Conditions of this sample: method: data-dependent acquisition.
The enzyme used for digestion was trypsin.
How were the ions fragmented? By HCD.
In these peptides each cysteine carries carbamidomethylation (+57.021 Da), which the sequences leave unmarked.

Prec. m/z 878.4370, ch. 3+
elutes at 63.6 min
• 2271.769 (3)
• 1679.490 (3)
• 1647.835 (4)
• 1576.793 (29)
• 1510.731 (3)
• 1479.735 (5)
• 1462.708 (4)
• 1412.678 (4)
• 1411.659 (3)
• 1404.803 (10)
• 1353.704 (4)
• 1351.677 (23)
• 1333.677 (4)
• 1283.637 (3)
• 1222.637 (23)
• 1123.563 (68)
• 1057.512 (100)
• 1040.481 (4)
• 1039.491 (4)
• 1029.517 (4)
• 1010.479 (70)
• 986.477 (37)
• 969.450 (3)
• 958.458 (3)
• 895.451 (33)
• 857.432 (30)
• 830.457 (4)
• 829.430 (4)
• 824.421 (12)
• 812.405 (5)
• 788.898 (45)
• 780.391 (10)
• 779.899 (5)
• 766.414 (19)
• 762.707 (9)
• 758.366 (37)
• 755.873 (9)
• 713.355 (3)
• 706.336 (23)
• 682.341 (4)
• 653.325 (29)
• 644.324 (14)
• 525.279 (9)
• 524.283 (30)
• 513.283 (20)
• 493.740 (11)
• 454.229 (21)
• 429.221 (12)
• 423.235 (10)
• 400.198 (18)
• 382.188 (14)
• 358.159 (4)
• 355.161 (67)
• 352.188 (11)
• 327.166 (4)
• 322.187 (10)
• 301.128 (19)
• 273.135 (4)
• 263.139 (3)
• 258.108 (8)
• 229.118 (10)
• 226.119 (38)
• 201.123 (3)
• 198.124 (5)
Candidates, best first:
* HYVLMNVEAPQEVIDELETTFR, confident, 99%
PTMs: none | Chemical formula: C117H181N29O38S | Calculated mass: 2632.2843 Da | Error: +1.8 ppm | Share of listed intensity explained: 93% | Backbone bonds with an ion: 19 of 21 | Cleavage: one end was not made by the enzyme
Assignments:
198.124	int(PQ-CO)
201.123	int(VE-CO)
226.119	int(PQ)
229.118	int(VE)
258.108	int(QE)
263.139	int(YV)
273.135	a2
301.128	b2
322.187	y2
327.166	y5²⁺
355.161	int(PQE)
358.159	int(IDE)
382.188	b3-H2O
400.198	b3
423.235	y3
429.221	b7²⁺
454.229	int(PQEV)
493.740	b8²⁺
513.283	b4
524.283	y4
644.324	b5
653.325	y5
682.341	int(PQEVID)
706.336	b12²⁺
755.873	b13²⁺
758.366	b6
766.414	y6
779.899	y13-H2O²⁺
780.391	y13-NH3²⁺
788.898	y13²⁺
812.405	b14²⁺
824.421	y14²⁺
857.432	b7
895.451	y7
969.450	b8-NH3
986.477	b8
1010.479	y8
1029.517	a9
1039.491	b9-H2O
1040.481	b9-NH3
1057.512	b9
1123.563	y9
1222.637	y10
1333.677	y11-H2O
1351.677	y11
1411.659	b12
1462.708	y12-NH3
1479.735	y12
1510.731	b13
1576.793	y13
1647.835	y14